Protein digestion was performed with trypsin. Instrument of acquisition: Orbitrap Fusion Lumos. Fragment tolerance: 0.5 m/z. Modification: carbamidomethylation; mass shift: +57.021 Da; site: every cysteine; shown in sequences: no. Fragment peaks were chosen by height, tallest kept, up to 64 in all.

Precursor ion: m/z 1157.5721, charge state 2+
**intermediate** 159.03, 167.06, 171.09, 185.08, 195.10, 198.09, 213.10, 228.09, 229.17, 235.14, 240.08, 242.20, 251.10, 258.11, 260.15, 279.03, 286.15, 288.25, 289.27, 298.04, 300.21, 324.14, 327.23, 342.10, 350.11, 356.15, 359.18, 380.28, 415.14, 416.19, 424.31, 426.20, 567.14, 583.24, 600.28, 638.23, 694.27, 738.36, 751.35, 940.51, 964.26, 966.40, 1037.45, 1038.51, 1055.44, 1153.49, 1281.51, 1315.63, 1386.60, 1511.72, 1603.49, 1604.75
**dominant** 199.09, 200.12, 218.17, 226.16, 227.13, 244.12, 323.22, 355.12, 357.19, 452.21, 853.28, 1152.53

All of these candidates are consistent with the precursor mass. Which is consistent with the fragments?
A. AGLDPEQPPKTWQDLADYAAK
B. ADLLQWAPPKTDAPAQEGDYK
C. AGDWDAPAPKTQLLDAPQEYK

AGLDPEQPPKTWQDLADYAAK, labeled A. b and y ions matched: 12 for A, 1 for B and 2 for C.

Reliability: almost certain, 99%
Assignments: immonium W 159.03, y2-H2O 200.12, y2 218.17, b3 242.20, y3 289.27, b4 357.19, a5 426.20, y4 452.21, y5 567.14, b6 583.24, y6 638.23, b7-NH3 694.27, y7 751.35, y18++ 1037.45, y11 1281.51